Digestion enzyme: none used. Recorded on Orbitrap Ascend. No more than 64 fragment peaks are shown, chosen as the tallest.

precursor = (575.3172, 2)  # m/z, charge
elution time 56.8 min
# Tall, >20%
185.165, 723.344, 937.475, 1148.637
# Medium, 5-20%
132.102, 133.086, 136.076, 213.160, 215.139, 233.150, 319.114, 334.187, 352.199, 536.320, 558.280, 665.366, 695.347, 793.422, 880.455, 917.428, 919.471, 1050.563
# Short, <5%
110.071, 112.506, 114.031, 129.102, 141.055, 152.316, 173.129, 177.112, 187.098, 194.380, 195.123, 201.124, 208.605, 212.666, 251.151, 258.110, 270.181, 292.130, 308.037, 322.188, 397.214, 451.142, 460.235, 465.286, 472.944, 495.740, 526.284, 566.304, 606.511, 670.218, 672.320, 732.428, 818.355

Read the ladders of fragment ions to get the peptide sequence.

Precursor m/z 575.3172, charge 2+, neutral mass 1148.620 Da.

With water plus a proton (19.018) as the starting point, the y ladder from the C-terminus reads:
y2 215.139: +196.121 = a gap that could be P + V
y3 352.199: +137.060 = H
y4 465.286: +113.087 = L/I
y5 536.320: +71.034 = A
y6 665.366: +129.046 = E
y7 793.422: +128.056 = Q
y8 880.455: +87.033 = S
y9 937.475: +57.020 = G
y10 1050.563: +113.088 = L/I
Between the last y ion and the whole peptide (MH+): 99.06 = V

We read the b series from the N-terminus, starting from a proton (1.007):
b2 213.160: +212.153 = a gap that could be L/I + V
b3 270.181: +57.021 = G

That gives VLGSQEALH[gap 196.121]; these steps do not settle the rest. Leu and Ile weigh the same, so both are written L.

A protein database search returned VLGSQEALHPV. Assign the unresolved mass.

PV weighs 196.121, for the gap of 196.121.
Whole peptide: calculated 1148.619 Da, measured 1148.620.

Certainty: 99%
Identified fragments: {"937.475": "y9", "185.165": "a2", "215.139": "y2", "1050.563": "y10", "213.160": "b2", "352.199": "y3", "665.366": "y6", "919.471": "y9-H2O", "880.455": "y8", "536.320": "y5", "334.187": "y3-H2O", "793.422": "y7", "251.151": "int. LH", "465.286": "y4", "322.188": "int. ALH", "460.235": "y9-H2O++", "110.071": "H immonium", "397.214": "y7++", "270.181": "b3", "258.110": "int. QE"}